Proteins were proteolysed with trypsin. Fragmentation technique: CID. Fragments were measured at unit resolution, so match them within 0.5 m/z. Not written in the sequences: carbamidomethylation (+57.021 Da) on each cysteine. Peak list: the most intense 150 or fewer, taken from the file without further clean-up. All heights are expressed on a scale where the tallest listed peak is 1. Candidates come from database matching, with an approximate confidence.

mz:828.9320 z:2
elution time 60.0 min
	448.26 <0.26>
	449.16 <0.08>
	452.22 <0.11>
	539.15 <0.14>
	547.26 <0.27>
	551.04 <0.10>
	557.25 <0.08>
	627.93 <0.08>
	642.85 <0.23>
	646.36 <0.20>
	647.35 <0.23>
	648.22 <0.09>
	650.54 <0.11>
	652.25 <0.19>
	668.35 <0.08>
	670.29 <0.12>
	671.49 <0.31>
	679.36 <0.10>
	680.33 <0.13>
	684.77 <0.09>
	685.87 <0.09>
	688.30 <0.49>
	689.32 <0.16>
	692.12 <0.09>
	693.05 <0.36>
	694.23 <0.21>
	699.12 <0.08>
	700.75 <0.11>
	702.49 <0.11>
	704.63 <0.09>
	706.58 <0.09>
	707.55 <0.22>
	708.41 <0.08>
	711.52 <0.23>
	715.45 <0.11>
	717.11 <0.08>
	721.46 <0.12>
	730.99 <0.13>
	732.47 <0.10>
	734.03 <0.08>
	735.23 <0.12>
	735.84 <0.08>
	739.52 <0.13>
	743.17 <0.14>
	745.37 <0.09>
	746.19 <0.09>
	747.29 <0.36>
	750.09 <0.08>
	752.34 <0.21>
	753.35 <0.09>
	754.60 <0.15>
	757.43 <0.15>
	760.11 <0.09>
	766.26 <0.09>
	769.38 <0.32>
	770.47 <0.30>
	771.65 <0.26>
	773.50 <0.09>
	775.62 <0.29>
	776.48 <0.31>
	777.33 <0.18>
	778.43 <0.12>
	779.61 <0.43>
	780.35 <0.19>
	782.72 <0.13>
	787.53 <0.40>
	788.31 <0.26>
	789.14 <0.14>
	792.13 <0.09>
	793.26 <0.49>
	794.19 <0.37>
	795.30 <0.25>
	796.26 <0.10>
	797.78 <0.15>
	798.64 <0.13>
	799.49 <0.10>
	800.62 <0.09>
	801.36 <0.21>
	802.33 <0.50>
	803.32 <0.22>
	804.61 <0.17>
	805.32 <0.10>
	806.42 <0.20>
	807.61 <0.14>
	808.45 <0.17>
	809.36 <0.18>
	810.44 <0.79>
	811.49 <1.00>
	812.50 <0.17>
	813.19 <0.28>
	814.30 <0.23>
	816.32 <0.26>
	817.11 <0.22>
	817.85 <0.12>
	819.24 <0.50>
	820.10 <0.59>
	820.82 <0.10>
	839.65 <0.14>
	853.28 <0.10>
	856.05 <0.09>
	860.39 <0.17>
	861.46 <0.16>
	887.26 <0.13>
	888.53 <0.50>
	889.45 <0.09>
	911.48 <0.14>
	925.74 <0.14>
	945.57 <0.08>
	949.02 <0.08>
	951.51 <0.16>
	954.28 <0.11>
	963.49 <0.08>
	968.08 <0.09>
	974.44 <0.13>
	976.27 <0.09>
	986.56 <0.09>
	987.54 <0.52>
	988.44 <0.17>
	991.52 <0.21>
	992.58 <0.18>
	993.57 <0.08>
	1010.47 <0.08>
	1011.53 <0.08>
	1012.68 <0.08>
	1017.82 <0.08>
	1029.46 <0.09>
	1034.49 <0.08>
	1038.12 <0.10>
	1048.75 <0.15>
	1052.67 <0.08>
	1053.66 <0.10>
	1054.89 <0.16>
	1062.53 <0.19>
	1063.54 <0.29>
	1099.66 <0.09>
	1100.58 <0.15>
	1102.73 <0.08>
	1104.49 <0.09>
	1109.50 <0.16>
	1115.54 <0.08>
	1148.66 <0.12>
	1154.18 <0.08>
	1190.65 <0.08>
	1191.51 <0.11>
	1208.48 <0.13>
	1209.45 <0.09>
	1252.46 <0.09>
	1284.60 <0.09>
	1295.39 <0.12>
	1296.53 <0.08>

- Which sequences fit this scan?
  [Acetyl]-GSEGPSIVTVHVTGFK
Posterior probability: 99%

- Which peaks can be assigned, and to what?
  452.22 is y(4)+ or b(5)-H2O+, 557.25 is b(6)+, 652.25 is b(7)-H2O+, 670.29 is b(7)+, 671.49 is y(13)++, 688.30 is y(6)+, 689.32 is y(6)+ isotope, 769.38 is b(8)+, 779.61 is y(15)++, 787.53 is y(7)+, 820.10 is precursor-H2O++, 888.53 is y(8)+, 889.45 is y(8)+ isotope, 951.51 is b(10)-H2O+, 987.54 is y(9)+, 988.44 is y(9)+ isotope, 1100.58 is y(10)+

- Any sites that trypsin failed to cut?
  No.

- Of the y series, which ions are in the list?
  y6, y7, y8, y9, y10, y13 and y15.

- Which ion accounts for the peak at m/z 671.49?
  The ion at m/z 671.49 is y(13)++, corresponding to the last 13 residues (GPSIVTVHVTGFK), charge 2+.